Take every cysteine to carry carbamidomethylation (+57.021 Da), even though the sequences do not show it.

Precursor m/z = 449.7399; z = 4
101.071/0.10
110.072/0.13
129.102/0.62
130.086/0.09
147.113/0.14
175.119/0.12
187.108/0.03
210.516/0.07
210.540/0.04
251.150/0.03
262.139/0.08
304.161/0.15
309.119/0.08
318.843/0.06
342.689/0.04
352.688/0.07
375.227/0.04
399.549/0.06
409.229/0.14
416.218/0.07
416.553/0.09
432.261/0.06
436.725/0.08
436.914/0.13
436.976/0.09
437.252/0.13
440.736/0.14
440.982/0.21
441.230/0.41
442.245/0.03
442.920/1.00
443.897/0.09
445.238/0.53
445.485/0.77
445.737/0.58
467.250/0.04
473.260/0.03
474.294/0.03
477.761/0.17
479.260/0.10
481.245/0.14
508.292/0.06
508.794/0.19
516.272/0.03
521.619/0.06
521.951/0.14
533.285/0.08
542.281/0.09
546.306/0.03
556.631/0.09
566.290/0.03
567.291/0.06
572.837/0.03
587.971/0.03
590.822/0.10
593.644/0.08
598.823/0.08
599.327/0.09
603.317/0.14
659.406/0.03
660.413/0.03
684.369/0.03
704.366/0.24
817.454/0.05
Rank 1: QSQQKLEHLTGNKER - almost certain
Mods: none; Formula: C74H126N26O26; Error: -1.8 ppm; Intensity explained: 44%; Backbone bonds with an ion: 12 of 14; Protein match: Rho-associated protein kinase 1 (ROCK1, Q13464); Taxon: Homo sapiens; Precursor neutral mass: 1794.930 Da; Order not shown by the fragments: S2-Q4
Fragment matches:
y1: 175.119
y2: 304.161
y3: 432.261
y4: 546.306
y5: 603.317
y6: 704.366
y6^2: 352.688
y7: 817.454
y7^2: 409.229
y8^2: 477.761
y8^3: 318.843
y9^2: 542.281
y10^2: 598.823
y10^3: 399.549
y11^3: 442.245
y14^3: 556.631
b8-H2O^2: 481.245
a1: 101.071
p-H2O^4: 445.238
p-NH3^4: 445.485
imm H: 110.072
p-NH3^4 M+1: 445.737
y10^2 M+1: 599.327

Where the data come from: Organism: Homo sapiens. Sample details: material: cultured breast cancer cells. Proteolytic enzyme: trypsin. Ions fragmented via HCD.